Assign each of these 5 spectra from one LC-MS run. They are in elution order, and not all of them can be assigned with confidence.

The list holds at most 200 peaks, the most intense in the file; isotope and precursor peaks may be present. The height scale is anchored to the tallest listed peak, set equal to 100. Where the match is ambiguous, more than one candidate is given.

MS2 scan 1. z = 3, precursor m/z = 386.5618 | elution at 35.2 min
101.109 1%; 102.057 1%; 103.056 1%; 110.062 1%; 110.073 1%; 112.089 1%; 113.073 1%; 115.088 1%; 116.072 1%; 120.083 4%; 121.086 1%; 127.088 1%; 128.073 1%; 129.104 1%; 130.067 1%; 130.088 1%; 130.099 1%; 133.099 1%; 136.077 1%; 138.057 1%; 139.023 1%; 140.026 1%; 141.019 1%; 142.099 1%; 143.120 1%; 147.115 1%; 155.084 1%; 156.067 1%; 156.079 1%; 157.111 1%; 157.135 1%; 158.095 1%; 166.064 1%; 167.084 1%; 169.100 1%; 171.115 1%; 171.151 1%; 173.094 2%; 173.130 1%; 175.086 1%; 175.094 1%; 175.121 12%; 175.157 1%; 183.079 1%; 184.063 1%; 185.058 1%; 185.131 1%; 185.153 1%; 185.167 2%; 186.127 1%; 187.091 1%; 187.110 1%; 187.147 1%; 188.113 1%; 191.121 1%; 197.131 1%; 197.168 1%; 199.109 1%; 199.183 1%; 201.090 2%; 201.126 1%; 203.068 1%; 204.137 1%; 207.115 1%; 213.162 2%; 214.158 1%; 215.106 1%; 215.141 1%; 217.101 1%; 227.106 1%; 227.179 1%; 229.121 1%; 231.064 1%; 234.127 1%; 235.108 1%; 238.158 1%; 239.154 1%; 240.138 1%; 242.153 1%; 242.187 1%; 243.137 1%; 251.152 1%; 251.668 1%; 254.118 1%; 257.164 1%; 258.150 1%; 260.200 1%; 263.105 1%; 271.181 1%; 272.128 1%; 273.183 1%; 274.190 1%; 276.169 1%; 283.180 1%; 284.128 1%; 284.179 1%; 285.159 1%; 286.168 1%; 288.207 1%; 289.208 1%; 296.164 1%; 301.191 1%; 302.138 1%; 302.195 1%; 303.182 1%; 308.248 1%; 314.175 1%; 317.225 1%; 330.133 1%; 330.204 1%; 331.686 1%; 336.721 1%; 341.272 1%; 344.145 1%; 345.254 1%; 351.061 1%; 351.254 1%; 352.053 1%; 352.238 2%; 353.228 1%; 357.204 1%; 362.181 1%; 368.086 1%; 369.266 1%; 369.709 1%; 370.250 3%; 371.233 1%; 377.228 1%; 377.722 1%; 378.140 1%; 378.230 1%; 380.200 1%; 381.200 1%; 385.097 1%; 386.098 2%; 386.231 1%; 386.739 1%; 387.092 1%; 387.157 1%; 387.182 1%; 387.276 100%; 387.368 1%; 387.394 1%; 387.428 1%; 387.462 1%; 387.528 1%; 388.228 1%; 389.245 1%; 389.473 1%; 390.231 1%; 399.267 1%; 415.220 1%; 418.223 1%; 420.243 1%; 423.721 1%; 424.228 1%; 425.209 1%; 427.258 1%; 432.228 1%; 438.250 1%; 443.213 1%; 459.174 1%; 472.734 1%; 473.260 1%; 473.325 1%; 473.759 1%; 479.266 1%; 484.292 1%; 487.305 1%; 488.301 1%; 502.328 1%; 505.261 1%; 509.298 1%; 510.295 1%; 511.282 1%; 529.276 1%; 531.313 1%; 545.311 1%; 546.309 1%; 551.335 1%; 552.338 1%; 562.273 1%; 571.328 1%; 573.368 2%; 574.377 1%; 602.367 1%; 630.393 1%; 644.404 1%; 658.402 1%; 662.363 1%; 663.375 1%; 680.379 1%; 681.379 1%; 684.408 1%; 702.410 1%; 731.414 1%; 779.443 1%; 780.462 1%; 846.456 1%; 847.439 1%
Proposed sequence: LVVDEEGKLR, 50%
Assignments:
158.095 y1-NH3
175.121 y1
185.167 a2
213.162 b2
271.181 y2-NH3
288.207 y2
289.208 y2 isotope
344.145 internal VDE
357.204 y6-H2O^2
399.267 y3-NH3
423.721 y7^2
427.258 b4
443.213 internal VVDE
473.260 y8^2
473.325 y4
473.759 y8^2 isotope
602.367 y5
731.414 y6

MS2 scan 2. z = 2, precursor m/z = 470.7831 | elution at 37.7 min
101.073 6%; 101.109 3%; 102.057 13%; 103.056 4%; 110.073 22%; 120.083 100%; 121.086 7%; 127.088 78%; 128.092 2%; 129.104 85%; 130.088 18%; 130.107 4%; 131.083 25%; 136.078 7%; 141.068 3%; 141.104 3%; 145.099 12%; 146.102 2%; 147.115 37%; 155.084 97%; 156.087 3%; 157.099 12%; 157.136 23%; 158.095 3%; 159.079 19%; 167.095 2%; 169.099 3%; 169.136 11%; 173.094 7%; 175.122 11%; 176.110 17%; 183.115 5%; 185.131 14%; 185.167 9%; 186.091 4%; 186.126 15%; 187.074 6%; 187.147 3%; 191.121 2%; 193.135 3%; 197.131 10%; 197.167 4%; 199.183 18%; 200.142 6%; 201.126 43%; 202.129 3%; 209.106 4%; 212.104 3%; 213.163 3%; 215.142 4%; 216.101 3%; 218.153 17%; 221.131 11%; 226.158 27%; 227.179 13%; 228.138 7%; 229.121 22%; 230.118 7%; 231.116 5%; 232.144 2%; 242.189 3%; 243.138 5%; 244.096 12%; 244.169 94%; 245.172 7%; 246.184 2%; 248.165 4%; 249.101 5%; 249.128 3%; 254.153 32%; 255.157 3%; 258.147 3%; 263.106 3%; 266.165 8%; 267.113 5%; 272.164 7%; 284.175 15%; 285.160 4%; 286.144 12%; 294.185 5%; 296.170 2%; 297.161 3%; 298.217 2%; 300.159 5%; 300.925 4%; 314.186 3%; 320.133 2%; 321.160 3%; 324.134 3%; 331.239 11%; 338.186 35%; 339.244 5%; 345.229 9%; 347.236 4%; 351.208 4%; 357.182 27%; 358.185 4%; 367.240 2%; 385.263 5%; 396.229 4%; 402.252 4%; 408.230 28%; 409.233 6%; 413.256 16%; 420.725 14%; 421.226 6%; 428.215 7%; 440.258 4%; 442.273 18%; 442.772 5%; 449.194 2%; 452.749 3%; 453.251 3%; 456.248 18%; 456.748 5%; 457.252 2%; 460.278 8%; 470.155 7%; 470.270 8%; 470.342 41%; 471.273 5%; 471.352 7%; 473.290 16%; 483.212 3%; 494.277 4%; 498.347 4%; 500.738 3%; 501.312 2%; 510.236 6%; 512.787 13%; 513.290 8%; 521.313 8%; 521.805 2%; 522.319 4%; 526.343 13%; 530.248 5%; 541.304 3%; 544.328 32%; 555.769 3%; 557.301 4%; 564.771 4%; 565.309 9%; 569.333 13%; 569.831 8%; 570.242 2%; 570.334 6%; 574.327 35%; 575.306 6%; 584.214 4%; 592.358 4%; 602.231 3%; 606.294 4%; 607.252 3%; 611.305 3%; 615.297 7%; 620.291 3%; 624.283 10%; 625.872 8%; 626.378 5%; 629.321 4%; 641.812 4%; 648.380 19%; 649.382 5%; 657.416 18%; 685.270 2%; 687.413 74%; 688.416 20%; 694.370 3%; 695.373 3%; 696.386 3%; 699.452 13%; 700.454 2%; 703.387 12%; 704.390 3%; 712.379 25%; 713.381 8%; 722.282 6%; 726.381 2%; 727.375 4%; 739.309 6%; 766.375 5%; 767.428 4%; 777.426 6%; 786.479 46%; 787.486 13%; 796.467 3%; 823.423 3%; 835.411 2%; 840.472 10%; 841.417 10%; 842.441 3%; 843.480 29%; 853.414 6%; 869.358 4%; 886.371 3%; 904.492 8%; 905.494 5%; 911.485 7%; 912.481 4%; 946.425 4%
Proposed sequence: GPVINEIAK, 99%
Mass error: +13.5 ppm
Protein: Bifunctional oligoribonuclease/PAP phosphatase NrnA (RAK27_06335, A0AAW9K178)
Assignments:
101.109 imm K
102.057 imm E
127.088 a2
128.092 a2 isotope
129.104 y1-H2O
130.088 y1-NH3
130.107 y1-H2O isotope
147.115 y1
155.084 b2
156.087 b2 isotope
200.142 y2-H2O
201.126 y2-NH3
202.129 y2-NH3 isotope
218.153 y2
226.158 a3
254.153 b3
255.157 b3 isotope
331.239 y3
339.244 a4
357.182 internal INE
358.185 internal INE isotope
367.240 b4
442.273 y8^2
442.772 y8^2 isotope
456.248 internal VINE
457.252 internal VINE isotope
460.278 y4
557.301 y5-NH3
574.327 y5
687.413 y6
688.416 y6 isotope
777.426 b8-NH3
786.479 y7
787.486 y7 isotope
Apparently also in the isolation window: VGELAANIR (2+, m/z 471.78): b2 157.099, y1 175.122, b3 286.144, y3 402.252, b5 470.270, y4 473.290, b6 541.304, y5 544.328, y6 657.416, y8 843.480

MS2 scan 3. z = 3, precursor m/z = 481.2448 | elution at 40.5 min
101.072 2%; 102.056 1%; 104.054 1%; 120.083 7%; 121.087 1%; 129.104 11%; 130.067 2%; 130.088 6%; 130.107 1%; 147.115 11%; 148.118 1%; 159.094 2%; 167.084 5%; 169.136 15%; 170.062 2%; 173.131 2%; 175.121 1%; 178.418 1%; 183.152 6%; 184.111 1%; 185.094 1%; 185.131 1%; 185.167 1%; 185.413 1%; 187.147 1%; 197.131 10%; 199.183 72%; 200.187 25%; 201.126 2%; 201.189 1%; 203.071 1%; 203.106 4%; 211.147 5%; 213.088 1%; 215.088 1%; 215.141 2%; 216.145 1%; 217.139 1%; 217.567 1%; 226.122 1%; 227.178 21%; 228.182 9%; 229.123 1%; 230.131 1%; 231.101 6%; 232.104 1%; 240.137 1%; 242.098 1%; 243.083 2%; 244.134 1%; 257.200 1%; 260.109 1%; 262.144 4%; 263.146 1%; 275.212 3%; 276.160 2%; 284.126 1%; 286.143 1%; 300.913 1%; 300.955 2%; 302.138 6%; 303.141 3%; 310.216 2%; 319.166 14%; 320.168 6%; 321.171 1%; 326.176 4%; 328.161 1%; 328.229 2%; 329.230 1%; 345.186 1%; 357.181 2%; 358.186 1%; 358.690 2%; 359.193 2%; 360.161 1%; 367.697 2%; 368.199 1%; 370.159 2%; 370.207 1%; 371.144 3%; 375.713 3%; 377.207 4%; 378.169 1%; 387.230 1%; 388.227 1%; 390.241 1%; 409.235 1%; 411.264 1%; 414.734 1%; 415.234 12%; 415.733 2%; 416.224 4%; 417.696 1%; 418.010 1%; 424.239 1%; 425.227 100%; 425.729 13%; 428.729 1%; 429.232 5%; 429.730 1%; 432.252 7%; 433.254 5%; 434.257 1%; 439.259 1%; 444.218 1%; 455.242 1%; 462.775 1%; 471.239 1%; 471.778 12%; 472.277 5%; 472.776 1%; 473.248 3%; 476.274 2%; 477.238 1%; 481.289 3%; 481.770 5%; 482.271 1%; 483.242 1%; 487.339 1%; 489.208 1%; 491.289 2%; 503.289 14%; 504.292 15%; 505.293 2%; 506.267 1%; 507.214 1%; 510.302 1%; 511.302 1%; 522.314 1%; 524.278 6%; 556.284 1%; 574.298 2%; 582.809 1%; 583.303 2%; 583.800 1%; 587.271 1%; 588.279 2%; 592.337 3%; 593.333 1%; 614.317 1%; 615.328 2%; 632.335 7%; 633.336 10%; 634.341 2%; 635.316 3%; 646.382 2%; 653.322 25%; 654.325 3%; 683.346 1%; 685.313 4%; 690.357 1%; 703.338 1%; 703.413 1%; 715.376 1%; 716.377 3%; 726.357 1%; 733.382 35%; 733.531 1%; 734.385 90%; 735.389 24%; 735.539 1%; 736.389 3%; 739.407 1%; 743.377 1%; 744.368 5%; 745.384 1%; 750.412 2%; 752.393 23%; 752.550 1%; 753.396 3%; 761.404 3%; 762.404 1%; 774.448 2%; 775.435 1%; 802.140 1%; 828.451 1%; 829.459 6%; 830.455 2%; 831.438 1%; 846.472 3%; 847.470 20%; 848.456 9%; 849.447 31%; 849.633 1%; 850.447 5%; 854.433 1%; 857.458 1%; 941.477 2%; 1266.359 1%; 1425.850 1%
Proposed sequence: QMQLSDFTTDKK, 90%
Mass error: +14.3 ppm
Protein: Class I SAM-dependent RNA methyltransferase (RAK27_17705, A0AAW9JYW0)
Assignments:
101.072 a1
104.054 imm M
120.083 imm F
121.087 imm F isotope
129.104 y1-H2O
130.088 y1-NH3
130.107 y1-H2O isotope
147.115 y1
148.118 y1 isotope
242.098 b2-H2O
243.083 b2-NH3
257.200 y2-H2O
260.109 b2
275.212 y2
370.159 b3-H2O
370.207 y6^2
371.144 b3-NH3
390.241 y3
471.239 y8^2
483.242 b4-H2O
491.289 y4
582.809 y10-H2O^2
583.303 y10-NH3^2
583.800 y10-NH3^2 isotope
592.337 y5
685.313 b6-H2O
739.407 y6
854.433 y7
941.477 y8
Apparently also in the isolation window: LLTEALGDK (2+, m/z 480.28): b2 227.178, y2 262.144, y3 319.166, b3 328.229, y4 432.252, y5 503.289, y6 632.335, y7 733.382, y8 846.472

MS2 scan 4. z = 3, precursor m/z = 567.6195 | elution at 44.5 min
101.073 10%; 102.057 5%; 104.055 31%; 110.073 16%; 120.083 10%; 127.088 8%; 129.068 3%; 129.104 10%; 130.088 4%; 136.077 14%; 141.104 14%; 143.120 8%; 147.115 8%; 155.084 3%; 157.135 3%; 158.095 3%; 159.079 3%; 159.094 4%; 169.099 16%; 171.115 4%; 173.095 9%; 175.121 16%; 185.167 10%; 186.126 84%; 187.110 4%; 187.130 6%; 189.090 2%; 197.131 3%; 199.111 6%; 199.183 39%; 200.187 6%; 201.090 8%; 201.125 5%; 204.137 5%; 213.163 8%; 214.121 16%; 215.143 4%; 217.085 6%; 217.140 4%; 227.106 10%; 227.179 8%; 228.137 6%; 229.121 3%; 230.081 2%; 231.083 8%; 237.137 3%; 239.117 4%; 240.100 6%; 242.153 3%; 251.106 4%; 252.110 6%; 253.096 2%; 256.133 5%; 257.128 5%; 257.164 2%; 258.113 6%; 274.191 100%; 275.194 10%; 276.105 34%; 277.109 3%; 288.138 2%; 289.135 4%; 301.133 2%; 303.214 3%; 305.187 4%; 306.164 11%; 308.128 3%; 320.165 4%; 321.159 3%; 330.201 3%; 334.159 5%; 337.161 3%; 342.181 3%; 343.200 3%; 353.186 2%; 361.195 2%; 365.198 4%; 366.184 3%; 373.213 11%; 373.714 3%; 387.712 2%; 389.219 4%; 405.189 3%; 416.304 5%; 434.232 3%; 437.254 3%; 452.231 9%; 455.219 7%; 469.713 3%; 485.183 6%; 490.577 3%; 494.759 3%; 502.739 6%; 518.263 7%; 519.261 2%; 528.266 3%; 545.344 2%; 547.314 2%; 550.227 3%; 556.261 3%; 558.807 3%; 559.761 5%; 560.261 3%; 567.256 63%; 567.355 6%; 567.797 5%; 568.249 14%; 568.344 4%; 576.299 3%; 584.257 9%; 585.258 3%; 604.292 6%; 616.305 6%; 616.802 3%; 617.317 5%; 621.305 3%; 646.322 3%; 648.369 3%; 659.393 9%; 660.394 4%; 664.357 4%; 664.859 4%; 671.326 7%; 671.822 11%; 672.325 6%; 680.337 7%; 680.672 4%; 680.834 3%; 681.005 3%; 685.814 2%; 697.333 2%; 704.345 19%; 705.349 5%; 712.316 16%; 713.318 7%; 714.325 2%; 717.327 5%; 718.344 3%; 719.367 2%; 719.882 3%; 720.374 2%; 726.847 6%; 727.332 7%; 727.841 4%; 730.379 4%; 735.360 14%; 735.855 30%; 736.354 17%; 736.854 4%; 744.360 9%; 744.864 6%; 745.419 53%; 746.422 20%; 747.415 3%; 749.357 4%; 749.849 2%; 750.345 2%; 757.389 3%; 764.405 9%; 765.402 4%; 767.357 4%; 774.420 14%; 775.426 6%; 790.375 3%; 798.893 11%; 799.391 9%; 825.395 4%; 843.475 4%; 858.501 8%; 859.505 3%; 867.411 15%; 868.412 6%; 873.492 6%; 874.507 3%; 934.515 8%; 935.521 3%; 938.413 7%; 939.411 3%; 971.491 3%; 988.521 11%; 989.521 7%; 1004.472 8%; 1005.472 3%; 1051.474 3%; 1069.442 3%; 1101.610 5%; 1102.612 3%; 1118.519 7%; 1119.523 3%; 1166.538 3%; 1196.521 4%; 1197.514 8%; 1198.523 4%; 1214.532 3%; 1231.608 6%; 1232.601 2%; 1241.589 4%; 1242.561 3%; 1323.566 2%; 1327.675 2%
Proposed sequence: NVQQLNHYWEDVR, 99%
Mass error: +17.6 ppm
Assignments:
101.073 imm Q
102.057 imm E
110.073 imm H
136.077 imm Y
158.095 y1-NH3
159.094 imm W
175.121 y1
186.126 a2
187.130 a2 isotope
214.121 b2
257.164 y2-NH3
274.191 y2
275.194 y2 isotope
342.181 b3
365.198 internal LNH
389.219 y3
452.231 b4-H2O
502.739 y7^2
518.263 y4
519.261 y4 isotope
528.266 internal LNHY
559.761 y8^2
560.261 y8^2 isotope
616.305 y9^2
616.802 y9^2 isotope
671.326 y10-H2O^2
671.822 y10-NH3^2
672.325 y10-NH3^2 isotope
680.337 y10^2
680.834 y10^2 isotope
704.345 y5
705.349 y5 isotope
735.360 y11-H2O^2
735.855 y11-NH3^2
736.354 y11-NH3^2 isotope
736.854 y11-NH3^2 2nd isotope
744.360 y11^2
744.864 y11^2 isotope
867.411 y6
868.412 y6 isotope
1004.472 y7
1005.472 y7 isotope
1118.519 y8
1119.523 y8 isotope
1231.608 y9
1232.601 y9 isotope
Apparently also in the isolation window: IISEMHVQPEIDVDNEIRK (4+, m/z 567.05): y1 147.115, b2 227.179, y3 416.304, y4 545.344, y5 659.393, y6 774.420, y7 873.492, y8 988.521, y9 1101.610

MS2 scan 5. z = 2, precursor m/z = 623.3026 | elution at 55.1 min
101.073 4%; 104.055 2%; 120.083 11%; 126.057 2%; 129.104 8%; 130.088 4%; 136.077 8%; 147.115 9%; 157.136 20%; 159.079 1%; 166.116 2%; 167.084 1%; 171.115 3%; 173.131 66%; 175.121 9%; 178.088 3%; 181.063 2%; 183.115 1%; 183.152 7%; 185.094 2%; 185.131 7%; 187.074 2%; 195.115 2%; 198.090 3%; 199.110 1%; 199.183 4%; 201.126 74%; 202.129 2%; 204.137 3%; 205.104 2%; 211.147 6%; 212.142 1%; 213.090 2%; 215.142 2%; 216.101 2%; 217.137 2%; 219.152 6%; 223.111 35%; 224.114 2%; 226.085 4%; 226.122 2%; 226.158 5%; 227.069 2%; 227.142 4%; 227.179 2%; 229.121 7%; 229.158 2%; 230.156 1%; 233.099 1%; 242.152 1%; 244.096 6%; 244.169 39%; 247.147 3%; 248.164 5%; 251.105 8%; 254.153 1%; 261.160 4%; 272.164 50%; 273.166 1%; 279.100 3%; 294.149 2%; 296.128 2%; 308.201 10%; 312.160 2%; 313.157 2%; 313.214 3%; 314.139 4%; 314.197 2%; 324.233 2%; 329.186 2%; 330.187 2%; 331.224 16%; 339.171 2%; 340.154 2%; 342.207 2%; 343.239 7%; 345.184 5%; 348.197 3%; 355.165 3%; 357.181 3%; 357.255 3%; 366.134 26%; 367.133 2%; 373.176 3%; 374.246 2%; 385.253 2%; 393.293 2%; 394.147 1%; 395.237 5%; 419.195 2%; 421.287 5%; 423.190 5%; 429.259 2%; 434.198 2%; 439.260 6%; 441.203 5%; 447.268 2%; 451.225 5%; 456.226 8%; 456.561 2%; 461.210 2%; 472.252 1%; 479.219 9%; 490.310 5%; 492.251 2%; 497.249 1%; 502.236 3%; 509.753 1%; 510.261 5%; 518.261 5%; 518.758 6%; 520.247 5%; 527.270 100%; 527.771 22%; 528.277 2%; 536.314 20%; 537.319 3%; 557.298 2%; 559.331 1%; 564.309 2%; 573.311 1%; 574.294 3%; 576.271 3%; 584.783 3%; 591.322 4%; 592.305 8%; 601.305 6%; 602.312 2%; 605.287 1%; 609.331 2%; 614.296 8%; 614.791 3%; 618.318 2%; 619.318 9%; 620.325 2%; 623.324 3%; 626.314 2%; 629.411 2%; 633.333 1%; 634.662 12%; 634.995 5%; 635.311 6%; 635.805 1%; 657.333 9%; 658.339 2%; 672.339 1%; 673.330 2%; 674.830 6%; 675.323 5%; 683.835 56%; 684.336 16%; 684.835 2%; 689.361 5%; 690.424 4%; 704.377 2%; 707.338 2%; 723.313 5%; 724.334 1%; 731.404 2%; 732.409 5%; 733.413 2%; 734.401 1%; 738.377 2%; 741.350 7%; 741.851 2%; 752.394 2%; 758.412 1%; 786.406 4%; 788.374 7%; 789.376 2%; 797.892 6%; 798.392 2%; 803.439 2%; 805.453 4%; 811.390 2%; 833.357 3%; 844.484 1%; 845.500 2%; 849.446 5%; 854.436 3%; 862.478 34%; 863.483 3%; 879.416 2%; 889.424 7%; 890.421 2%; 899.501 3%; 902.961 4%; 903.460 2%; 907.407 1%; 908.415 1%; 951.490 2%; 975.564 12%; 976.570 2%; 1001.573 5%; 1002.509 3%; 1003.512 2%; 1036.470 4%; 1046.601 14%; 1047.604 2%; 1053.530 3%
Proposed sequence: QDLTMFDFTK, 90%
Mass error: +12.8 ppm
Protein: Glycoside hydrolase family 13 protein (RAK27_08040, A0AAW9JPM0)
Assignments:
101.073 a1
104.055 imm M
120.083 imm F
129.104 y1-H2O
130.088 y1-NH3
147.115 y1
216.101 a2
226.085 b2-H2O
227.069 b2-NH3
230.156 y2-H2O
244.096 b2
248.164 y2
329.186 a3
339.171 b3-H2O
340.154 b3-NH3
357.181 b3
395.237 y3
441.203 b4-NH3
492.251 y4-H2O
510.261 y4
614.296 p-H2O^2
614.791 p-NH3^2
657.333 y5
658.339 y5 isotope
788.374 y6
789.376 y6 isotope
833.357 b7-H2O
889.424 y7
890.421 y7 isotope
1002.509 y8
1003.512 y8 isotope

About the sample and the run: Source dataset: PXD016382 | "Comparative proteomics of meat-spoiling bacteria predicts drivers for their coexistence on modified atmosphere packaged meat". Conditions of this sample: material: bacterial cells; medium: meat simulation medium; time: exponential growth phase. The peptides result from digestion with trypsin. Measured on Q Exactive HF-X (HCD).